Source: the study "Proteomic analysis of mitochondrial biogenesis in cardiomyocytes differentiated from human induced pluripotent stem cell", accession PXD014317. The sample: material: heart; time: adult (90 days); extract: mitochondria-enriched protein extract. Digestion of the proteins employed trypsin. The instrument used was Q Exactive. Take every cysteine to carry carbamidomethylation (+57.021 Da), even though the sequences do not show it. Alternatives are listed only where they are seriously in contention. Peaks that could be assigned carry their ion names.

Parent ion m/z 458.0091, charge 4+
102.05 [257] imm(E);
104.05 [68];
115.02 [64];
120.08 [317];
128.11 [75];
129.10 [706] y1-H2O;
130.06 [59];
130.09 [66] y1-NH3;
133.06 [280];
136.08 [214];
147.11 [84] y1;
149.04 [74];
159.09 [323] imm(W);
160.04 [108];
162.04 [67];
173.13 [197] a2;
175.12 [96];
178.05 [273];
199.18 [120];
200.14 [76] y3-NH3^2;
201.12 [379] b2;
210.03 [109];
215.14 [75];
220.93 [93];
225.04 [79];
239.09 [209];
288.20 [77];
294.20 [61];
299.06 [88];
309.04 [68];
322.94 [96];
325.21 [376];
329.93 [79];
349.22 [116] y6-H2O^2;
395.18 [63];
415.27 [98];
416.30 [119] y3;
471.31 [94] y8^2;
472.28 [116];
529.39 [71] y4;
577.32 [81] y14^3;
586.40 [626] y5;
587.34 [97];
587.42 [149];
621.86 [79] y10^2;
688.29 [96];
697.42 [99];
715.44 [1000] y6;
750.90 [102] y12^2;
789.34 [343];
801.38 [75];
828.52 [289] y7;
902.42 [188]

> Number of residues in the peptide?
The peptide is 15 residues long.

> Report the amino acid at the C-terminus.
Lysine (K)

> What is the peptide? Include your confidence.
VTKEEWDIIEGLIRK (99%)